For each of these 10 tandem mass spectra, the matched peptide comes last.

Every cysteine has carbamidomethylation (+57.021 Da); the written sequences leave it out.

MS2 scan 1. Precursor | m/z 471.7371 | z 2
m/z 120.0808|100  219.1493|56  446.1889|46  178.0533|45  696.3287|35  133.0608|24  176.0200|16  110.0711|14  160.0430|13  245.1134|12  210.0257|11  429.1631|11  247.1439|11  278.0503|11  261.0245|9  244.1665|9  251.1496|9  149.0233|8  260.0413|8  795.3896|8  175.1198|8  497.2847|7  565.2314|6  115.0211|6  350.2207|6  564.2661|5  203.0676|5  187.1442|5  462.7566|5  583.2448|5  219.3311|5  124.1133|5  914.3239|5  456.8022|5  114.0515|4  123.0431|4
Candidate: FVIHPESN
Estimated probability: 99%
Theoretical neutral mass: 941.4607 Da
Explained intensity: 62%
Protein match: Splicing factor 3B subunit 3 (SF3B3, Q15393)
Species: Homo sapiens
Cleavage: one end was not made by the enzyme
Assigned peaks: 110.07 -> immonium H; 120.08 -> immonium F; 133.06 -> y(1); 203.07 -> y(2)-NH3; 219.15 -> a(2); 247.14 -> b(2); 251.15 -> int(IH); 429.16 -> y(4)-NH3; 446.19 -> y(4); 497.28 -> b(4); 565.23 -> y(5)-H2O; 583.24 -> y(5); 696.33 -> y(6); 795.39 -> y(7)

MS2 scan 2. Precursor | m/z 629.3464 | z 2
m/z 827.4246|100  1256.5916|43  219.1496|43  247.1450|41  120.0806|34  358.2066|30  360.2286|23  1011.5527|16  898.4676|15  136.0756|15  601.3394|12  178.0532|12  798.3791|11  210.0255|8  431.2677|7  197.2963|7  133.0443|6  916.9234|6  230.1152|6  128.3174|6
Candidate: FVLAPEGSVPNK
Estimated probability: 90%
Theoretical neutral mass: 1256.6765 Da
Explained intensity: 73%
Protein match: Ras GTPase-activating protein-binding protein 2 (G3BP2, Q9UN86)
Species: Homo sapiens
Cleavage: one end was not made by the enzyme
Assigned peaks: 120.08 -> immonium F; 219.15 -> a(2); 247.15 -> b(2); 358.21 -> y(3); 360.23 -> b(3); 431.27 -> b(4); 601.34 -> y(6); 827.42 -> y(8); 898.47 -> y(9); 1011.55 -> y(10)

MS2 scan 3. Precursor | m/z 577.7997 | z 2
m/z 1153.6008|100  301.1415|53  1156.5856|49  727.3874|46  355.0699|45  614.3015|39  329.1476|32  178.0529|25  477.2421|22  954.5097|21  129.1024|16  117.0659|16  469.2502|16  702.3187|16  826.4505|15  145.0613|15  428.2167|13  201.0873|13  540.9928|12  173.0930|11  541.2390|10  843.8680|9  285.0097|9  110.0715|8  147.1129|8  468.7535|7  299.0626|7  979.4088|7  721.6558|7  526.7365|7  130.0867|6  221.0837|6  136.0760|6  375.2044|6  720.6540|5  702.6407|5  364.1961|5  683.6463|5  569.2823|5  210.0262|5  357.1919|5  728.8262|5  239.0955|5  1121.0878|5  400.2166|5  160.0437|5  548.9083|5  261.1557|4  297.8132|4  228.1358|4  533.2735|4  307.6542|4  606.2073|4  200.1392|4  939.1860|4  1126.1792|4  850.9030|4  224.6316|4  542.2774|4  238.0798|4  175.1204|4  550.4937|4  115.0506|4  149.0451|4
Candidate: AEQVLHSQSR
Estimated probability: 99%
Theoretical neutral mass: 1153.5840 Da
Explained intensity: 34%
Protein match: OTU domain-containing protein 4 (OTUD4, Q01804)
Species: Homo sapiens
Cleavage: one end was not made by the enzyme
Assigned peaks: 110.07 -> immonium H; 173.09 -> a(2); 175.12 -> y(1); 201.09 -> b(2); 307.65 -> y(5)++; 329.15 -> b(3); 364.20 -> y(6)++; 400.22 -> a(4); 428.22 -> b(4); 468.75 -> y(8)-H2O++; 469.25 -> y(8)-NH3++; 477.24 -> y(4); 533.27 -> y(9)-H2O++; 542.28 -> y(9)++; 569.28 -> parent-NH3++; 614.30 -> y(5); 727.39 -> y(6); 826.45 -> y(7); 954.51 -> y(8)

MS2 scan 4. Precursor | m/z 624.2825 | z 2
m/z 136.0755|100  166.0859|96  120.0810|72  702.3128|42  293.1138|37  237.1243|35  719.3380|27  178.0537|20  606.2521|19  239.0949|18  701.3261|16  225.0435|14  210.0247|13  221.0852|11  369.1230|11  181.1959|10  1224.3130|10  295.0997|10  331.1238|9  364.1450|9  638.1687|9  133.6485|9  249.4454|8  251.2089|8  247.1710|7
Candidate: QFSENIYEAF
Estimated probability: 90%
Theoretical neutral mass: 1246.5506 Da
Explained intensity: 73%
Protein match: ATP-dependent RNA helicase DHX30 (DHX30, Q7L2E3)
Species: Homo sapiens
Cleavage: one end was not made by the enzyme
Assigned peaks: 120.08 -> immonium F; 136.08 -> immonium Y; 166.09 -> y(1); 237.12 -> y(2); 293.11 -> int(YE); 331.12 -> int(SEN); 606.25 -> b(5); 701.33 -> b(6)-H2O; 702.31 -> b(6)-NH3; 719.34 -> b(6)

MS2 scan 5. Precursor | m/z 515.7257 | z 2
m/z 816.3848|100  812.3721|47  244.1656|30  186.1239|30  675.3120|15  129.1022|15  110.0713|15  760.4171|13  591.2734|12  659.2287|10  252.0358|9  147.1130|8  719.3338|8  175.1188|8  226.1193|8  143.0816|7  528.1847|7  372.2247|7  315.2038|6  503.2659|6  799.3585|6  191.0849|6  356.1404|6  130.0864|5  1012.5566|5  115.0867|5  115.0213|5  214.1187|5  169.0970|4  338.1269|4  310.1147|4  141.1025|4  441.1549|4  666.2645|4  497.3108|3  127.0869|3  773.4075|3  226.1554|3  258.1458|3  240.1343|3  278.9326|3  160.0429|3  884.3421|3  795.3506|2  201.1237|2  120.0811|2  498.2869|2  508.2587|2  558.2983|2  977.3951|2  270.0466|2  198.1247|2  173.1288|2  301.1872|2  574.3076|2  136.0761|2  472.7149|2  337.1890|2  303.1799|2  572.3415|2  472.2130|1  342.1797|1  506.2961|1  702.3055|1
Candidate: SMHGDMPQK
Estimated probability: 99%
Theoretical neutral mass: 1029.4372 Da
Explained intensity: 35%
Protein match: Eukaryotic initiation factor 4A-III (EIF4A3, P38919)
Species: Homo sapiens
Cleavage: one end was not made by the enzyme
Assigned peaks: 110.07 -> immonium H; 129.10 -> y(1)-H2O; 130.09 -> y(1)-NH3; 147.11 -> y(1); 191.08 -> a(2); 258.15 -> y(2)-NH3; 310.11 -> int(HGD); 338.13 -> b(3)-H2O; 356.14 -> b(3); 372.22 -> y(3); 441.15 -> int(MHGD); 472.21 -> y(8)++; 472.71 -> y(8)++ M+1; 503.27 -> y(4); 528.18 -> b(5); 659.23 -> b(6); 675.31 -> y(6); 795.35 -> y(7)-NH3; 812.37 -> y(7); 884.34 -> b(8)

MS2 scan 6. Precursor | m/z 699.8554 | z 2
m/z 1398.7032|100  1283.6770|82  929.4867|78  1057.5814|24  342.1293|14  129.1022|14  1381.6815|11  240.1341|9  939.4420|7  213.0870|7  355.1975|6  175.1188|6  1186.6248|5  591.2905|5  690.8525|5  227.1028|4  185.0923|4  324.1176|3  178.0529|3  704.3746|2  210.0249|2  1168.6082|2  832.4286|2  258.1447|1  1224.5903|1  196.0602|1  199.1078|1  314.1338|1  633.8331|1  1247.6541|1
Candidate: DPEKPQLGMIDR
Estimated probability: 99%
Theoretical neutral mass: 1397.6973 Da
Explained intensity: 90%
Protein match: Poly [ADP-ribose] polymerase 1 (PARP1, P09874)
Species: Homo sapiens
Cleavage: one end was not made by the enzyme
Assigned peaks: 175.12 -> y(1); 185.09 -> a(2); 199.11 -> int(PE-CO); 213.09 -> b(2); 227.10 -> int(PE); 240.13 -> int(EK-H2O); 258.14 -> int(EK); 314.13 -> a(3); 324.12 -> b(3)-H2O; 342.13 -> b(3); 355.20 -> int(PEK); 591.29 -> y(5); 633.83 -> y(11)-NH3++; 690.85 -> parent-H2O++; 704.37 -> y(6); 832.43 -> y(7); 929.49 -> y(8); 1057.58 -> y(9); 1168.61 -> y(10)-H2O; 1186.62 -> y(10); 1224.59 -> b(11); 1283.68 -> y(11); 1398.70 -> parent

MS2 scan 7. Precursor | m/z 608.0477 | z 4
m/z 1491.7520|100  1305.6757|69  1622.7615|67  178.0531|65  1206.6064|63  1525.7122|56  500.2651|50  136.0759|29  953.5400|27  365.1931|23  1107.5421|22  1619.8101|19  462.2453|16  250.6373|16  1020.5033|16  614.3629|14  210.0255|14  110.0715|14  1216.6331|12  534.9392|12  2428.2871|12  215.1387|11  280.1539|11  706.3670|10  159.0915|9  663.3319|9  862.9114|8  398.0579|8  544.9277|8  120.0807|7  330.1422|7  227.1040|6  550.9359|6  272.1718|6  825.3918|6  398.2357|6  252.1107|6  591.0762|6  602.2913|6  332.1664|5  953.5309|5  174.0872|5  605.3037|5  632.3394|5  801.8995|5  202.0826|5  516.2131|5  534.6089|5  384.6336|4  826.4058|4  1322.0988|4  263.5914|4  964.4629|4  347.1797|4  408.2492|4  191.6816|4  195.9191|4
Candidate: HNLPPFTPPPHTEDSVYPMPR
Estimated probability: 99%
Theoretical neutral mass: 2428.1634 Da
Explained intensity: 36%
Protein match: Nuclear cap-binding protein subunit 1 (NCBP1, Q09161)
Species: Homo sapiens
Cleavage: one end was not made by the enzyme
Assigned peaks: 110.07 -> immonium H; 120.08 -> immonium F; 136.08 -> immonium Y; 250.64 -> y(4)++; 252.11 -> b(2); 272.17 -> y(2); 280.15 -> b(5)++; 332.17 -> y(5)++; 347.18 -> b(3)-H2O; 365.19 -> b(3); 462.25 -> b(4); 500.27 -> y(4); 663.33 -> y(5); 706.37 -> b(6); 825.39 -> b(15)-H2O++; 964.46 -> y(8); 1525.71 -> y(13); 1622.76 -> y(14)

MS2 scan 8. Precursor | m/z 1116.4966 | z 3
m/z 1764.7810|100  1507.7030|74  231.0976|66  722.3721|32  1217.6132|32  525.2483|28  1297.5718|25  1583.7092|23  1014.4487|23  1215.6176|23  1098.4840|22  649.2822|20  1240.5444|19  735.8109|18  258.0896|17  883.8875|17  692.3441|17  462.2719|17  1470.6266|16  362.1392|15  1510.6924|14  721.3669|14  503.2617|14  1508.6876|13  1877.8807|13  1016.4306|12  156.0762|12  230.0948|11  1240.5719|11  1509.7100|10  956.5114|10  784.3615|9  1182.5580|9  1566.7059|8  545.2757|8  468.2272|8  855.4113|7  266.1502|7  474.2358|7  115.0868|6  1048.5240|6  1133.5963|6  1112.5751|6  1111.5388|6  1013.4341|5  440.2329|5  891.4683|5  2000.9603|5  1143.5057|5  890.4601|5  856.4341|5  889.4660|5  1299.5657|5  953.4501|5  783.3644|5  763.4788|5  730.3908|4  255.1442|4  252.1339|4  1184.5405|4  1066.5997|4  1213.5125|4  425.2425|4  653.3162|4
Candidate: TPQFAFYNEDQELPCPLGPGECYELHVH
Estimated probability: 95%
Theoretical neutral mass: 3346.4699 Da
Explained intensity: 49%
Protein match: Helicase MOV-10 (MOV10, Q9HCE1)
Species: Homo sapiens
Cleavage: one end was not made by the enzyme
Assigned peaks: 156.08 -> y(1); 230.09 -> int(PC-CO); 255.14 -> y(2); 258.09 -> int(PC); 468.23 -> int(LPCP); 474.24 -> b(4); 525.25 -> int(PCPLG); 545.28 -> b(5); 649.28 -> y(11)++; 692.34 -> b(6); 855.41 -> b(7); 1098.48 -> b(9); 1143.51 -> y(9); 1213.51 -> b(10); 1240.54 -> y(10); 1297.57 -> y(11); 1470.63 -> b(12); 1507.70 -> y(13); 1566.71 -> b(13)-NH3; 1583.71 -> b(13); 1764.78 -> y(15); 1877.88 -> y(16)

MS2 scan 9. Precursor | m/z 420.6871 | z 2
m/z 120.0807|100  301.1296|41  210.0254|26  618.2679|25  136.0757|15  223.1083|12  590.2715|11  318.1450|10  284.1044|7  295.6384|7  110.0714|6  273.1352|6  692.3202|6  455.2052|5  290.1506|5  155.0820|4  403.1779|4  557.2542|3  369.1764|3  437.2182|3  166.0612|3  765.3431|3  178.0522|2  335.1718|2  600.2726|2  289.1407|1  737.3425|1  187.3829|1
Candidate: YHPGYFG
Estimated probability: 90%
Theoretical neutral mass: 839.3602 Da
Explained intensity: 76%
Protein match: Large ribosomal subunit protein uL15 (RPL27A, P46776)
Species: Homo sapiens
Cleavage: one end was not made by the enzyme
Assigned peaks: 110.07 -> immonium H; 120.08 -> immonium F; 136.08 -> immonium Y; 155.08 -> int(PG); 223.11 -> y(2); 273.14 -> a(2); 301.13 -> b(2); 318.15 -> int(PGY); 455.21 -> b(4); 590.27 -> a(5); 618.27 -> b(5); 737.34 -> a(6); 765.34 -> b(6)

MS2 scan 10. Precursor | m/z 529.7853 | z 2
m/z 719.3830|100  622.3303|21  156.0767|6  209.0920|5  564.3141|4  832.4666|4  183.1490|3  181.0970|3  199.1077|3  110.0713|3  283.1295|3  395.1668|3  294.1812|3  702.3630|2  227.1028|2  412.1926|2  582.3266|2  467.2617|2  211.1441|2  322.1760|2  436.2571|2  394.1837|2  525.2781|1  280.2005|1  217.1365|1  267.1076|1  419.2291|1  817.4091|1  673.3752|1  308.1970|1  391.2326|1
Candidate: EPLPPIQQH
Estimated probability: 99%
Theoretical neutral mass: 1057.5556 Da
Explained intensity: 91%
Protein match: X-ray repair cross-complementing protein 5 (XRCC5, P13010)
Species: Homo sapiens
Cleavage: one end was not made by the enzyme
Assigned peaks: 110.07 -> immonium H; 156.08 -> y(1); 183.15 -> int(PL-CO); 199.11 -> a(2); 209.09 -> b(2)-H2O; 211.14 -> int(PL); 227.10 -> b(2); 267.11 -> y(2)-NH3; 308.20 -> int(PLP); 322.18 -> b(3)-H2O; 394.18 -> y(3)-H2O; 395.17 -> y(3)-NH3; 412.19 -> y(3); 419.23 -> b(4)-H2O; 436.26 -> int(PPIQ); 467.26 -> int(PIQQ); 525.28 -> y(4); 564.31 -> int(PPIQQ); 622.33 -> y(5); 702.36 -> y(6)-NH3; 719.38 -> y(6); 832.47 -> y(7)

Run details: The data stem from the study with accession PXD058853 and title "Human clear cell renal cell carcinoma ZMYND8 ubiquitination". This one is from Homo sapiens. The digest was prepared with trypsin. Instrument = LTQ Orbitrap Elite. Fragment m/z values are singly charged equivalents where a charge could be assigned, and as recorded otherwise.